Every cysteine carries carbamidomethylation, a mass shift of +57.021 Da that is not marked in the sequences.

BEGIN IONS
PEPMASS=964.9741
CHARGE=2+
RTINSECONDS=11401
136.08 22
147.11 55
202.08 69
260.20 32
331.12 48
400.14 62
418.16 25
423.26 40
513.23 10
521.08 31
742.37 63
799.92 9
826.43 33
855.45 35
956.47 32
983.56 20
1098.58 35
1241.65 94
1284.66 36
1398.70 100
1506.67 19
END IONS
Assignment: SNESINWDKLGFDYIK (confident)
Modified residues: none
Elemental formula: C88H129N21O28
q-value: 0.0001
From protein: Branched-chain-amino-acid aminotransferase (ilvE, Q88H54)
Residues the ladder does not order: S1-N2, G11-D13
Annotated peaks:
1398.70: y11
202.08: b2
742.37: y6
400.14: b4-H2O
147.11: y1
331.12: b3
423.26: y3
1284.66: y10
1098.58: y9
855.45: y7
260.20: y2
418.16: b4
136.08: Imm-Y
983.56: y8
1506.67: b13
513.23: b5-H2O
799.92: y13^2

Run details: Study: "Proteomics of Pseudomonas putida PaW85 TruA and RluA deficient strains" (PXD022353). The sample was prepared from Pseudomonas putida KT2440. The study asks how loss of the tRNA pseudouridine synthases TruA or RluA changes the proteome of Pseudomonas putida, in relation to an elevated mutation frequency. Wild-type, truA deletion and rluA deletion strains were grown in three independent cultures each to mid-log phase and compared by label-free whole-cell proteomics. Sample details: strain: PaW85 (KT2440 isogenic); material: whole cells; genotype: truA deletion; medium: M9 glucose + casamino acids; time: mid-log phase. Proteolytic enzyme: trypsin. Instrument | LTQ Orbitrap XL.